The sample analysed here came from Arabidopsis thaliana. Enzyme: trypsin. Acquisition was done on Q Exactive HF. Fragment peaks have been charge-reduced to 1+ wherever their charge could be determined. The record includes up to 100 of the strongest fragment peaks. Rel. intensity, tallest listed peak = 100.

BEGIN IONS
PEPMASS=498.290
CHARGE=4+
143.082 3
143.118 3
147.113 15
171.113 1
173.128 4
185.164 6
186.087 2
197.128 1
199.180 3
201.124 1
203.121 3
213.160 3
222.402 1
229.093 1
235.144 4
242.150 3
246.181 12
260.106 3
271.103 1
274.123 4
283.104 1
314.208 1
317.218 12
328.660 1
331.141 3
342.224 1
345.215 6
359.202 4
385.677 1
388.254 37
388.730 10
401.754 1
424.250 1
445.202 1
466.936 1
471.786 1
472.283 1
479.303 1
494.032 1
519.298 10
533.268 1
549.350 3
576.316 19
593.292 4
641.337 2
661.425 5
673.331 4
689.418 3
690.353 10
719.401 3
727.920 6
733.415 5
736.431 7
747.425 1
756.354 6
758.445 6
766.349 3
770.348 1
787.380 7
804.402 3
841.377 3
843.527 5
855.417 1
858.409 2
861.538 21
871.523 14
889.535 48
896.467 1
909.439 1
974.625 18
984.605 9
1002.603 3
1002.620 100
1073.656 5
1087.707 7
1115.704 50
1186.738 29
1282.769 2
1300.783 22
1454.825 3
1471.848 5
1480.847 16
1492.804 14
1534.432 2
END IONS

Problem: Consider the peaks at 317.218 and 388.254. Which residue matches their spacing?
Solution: The gap is 71.036, which matches alanine (A), residue mass 71.037.

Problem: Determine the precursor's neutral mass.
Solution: 1989.131 Da, i.e. (m/z − 1.00728) × 4.

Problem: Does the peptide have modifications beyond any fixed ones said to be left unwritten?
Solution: No modifications to list.

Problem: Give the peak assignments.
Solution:
* 1002.620 = b9
* 1115.704 = b10
* 889.535 = b8
* 388.254 = y4
* 1186.738 = b11
* 1300.783 = b12
* 861.538 = a8
* 576.316 = y6
* 974.625 = a9
* 147.113 = y1
* 871.523 = b8-H2O
* 317.218 = y3
* 246.181 = y2
* 388.730 = b7^2
* 690.353 = y7
* 519.298 = y5
* 984.605 = b9-H2O
* 1087.707 = a10
* 787.380 = y8-NH3
* 736.431 = b14^2
* 727.920 = b14-NH3^2
* 345.215 = b6^2
* 758.445 = b7-H2O
* 1471.848 = b14
* 661.425 = a6
* 274.123 = int MAA
* 173.128 = int SI-CO
* 673.331 = y7-NH3
* 1454.825 = b14-NH3
* 331.141 = int GMAA
* 804.402 = y8
* 549.350 = b10-H2O^2
* 689.418 = b6
* 143.082 = int AA
* 242.150 = int AAV
* 143.118 = int AV-CO
* 260.106 = int GMA
* 1282.769 = b12-H2O
* 858.409 = y9-NH3
* 186.087 = int AN
* 201.124 = int SI
* 229.093 = int NN
* 171.113 = int AV
* 342.224 = b3
* 314.208 = int SIL
* 472.283 = b13^3
* 494.032 = precursor-NH3^4

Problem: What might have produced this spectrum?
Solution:
* GKRPIHSILIANNGMAAVK [confident]